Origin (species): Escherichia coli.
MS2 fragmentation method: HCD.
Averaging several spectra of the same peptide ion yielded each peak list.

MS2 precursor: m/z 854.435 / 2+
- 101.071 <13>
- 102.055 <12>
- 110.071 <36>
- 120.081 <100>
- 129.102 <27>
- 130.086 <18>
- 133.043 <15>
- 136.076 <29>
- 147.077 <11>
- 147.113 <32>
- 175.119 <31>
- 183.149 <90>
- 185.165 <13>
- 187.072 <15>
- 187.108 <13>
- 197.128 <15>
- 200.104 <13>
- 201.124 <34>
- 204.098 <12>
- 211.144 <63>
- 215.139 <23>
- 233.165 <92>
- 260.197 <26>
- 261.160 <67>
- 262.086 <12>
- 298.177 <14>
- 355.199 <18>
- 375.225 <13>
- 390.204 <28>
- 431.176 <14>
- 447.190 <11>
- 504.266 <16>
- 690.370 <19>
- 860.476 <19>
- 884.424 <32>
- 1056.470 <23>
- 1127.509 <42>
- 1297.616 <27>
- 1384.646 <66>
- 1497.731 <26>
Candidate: FLELC(cam)NAGLSVEDIK (99%)
Monoisotopic mass: 1706.8549 Da; Protein match: HTH-type transcriptional regulator cbl (cbl, Q47083); Species: Escherichia coli
Fragment ions:
- 101.071 <13> (none)
- 102.055 <12> (Imm-E)
- 110.071 <36> (none)
- 120.081 <100> (Imm-F)
- 129.102 <27> (y1-H2O)
- 130.086 <18> (y1-NH3)
- 133.043 <15> (Imm-C(cam))
- 136.076 <29> (none)
- 147.077 <11> (none)
- 147.113 <32> (y1)
- 175.119 <31> (none)
- 183.149 <90> (none)
- 185.165 <13> (none)
- 187.072 <15> (none)
- 187.108 <13> (none)
- 197.128 <15> (none)
- 200.104 <13> (none)
- 201.124 <34> (none)
- 204.098 <12> (none)
- 211.144 <63> (none)
- 215.139 <23> (none)
- 233.165 <92> (a2)
- 260.197 <26> (y2)
- 261.160 <67> (b2)
- 262.086 <12> (none)
- 298.177 <14> (none)
- 355.199 <18> (none)
- 375.225 <13> (y3)
- 390.204 <28> (b3)
- 431.176 <14> (internal SVED)
- 447.190 <11> (none)
- 504.266 <16> (y4)
- 690.370 <19> (y6)
- 860.476 <19> (y8)
- 884.424 <32> (none)
- 1056.470 <23> (none)
- 1127.509 <42> (none)
- 1297.616 <27> (none)
- 1384.646 <66> (none)
- 1497.731 <26> (none)